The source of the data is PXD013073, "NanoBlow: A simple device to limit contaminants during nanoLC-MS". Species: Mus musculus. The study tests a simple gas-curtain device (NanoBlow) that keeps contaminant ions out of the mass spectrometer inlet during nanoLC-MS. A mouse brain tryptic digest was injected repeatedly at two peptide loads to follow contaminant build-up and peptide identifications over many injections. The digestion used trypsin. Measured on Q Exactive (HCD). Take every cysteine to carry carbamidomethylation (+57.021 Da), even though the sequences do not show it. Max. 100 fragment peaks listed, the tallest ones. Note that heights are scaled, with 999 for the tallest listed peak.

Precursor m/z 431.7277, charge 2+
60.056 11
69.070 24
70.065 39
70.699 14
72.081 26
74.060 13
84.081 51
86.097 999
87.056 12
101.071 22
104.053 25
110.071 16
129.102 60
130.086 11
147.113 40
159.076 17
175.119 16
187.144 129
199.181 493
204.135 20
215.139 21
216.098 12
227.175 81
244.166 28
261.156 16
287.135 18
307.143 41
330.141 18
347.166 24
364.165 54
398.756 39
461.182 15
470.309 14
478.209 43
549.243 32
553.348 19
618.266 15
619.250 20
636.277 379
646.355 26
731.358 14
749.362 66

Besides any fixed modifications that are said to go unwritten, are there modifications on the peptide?
No, none to report.

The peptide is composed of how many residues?
The peptide is 8 residues long.

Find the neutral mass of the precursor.
Applying (m/z − 1.00728) × 2 yields 861.441 Da.

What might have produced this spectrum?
{"IISANGCK": "very high"}

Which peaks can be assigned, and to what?
* 147.113 = y1
* 307.143 = y2
* 364.165 = y3
* 478.209 = y4
* 549.243 = y5
* 636.277 = y6
* 749.362 = y7
* 227.175 = b2
* 129.102 = y1-H2O
* 130.086 = y1-NH3
* 461.182 = y4-NH3
* 618.266 = y6-H2O
* 619.250 = y6-NH3
* 731.358 = y7-H2O
* 199.181 = a2
* 159.076 = int SA
* 330.141 = int SANG
* 84.081 = K-NH3 immonium
* 86.097 = L/I immonium
* 87.056 = N immonium